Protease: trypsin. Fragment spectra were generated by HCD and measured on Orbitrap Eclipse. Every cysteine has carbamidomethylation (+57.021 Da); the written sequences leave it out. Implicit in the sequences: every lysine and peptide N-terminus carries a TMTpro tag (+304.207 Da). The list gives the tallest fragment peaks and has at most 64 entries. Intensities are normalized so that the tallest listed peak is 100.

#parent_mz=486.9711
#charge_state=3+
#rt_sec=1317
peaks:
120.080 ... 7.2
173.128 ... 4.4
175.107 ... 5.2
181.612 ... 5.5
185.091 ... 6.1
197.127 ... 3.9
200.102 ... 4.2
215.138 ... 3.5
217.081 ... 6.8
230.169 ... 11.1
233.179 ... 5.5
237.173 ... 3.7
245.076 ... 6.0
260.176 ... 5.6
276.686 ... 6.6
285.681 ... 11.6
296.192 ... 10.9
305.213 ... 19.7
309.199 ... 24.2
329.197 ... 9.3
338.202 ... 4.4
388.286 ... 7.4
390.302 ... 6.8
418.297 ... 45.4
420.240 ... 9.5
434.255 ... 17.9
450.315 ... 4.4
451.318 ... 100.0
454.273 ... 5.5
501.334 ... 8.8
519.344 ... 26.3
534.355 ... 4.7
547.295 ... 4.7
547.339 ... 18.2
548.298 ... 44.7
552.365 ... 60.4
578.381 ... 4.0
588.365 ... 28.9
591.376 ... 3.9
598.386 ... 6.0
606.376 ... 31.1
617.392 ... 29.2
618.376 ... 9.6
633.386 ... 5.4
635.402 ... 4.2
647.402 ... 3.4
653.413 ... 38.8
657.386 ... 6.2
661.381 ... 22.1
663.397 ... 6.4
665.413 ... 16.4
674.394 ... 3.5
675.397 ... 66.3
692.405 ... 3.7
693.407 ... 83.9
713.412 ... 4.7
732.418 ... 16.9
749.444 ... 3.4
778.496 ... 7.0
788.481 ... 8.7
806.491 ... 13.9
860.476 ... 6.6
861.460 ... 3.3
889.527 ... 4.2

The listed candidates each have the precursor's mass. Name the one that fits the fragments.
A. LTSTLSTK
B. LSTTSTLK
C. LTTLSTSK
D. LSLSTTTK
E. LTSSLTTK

E (LTSSLTTK). Count the b and y ions that match: 6 for A, 3 for B, 3 for C, 6 for D and 9 for E.

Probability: 90%
Close rivals: LTSSITTK 10%
Explained peaks under the best match:
ion	m/z
y1	451.318
y2	552.365
y2++	276.686
y3	653.413
b1	418.297
b2	519.344
b3	606.376
b4	693.407
b5	806.491
y2-H2O	534.355
y3-H2O	635.402
b2-H2O	501.334
b3-H2O	588.365
b4-H2O	675.397
b5-H2O	788.481
b6-H2O	889.527
a1	390.302
a3	578.381
a4	665.413
a5	778.496
int LT-H2O	197.127
int LT	215.138
intact tag	305.213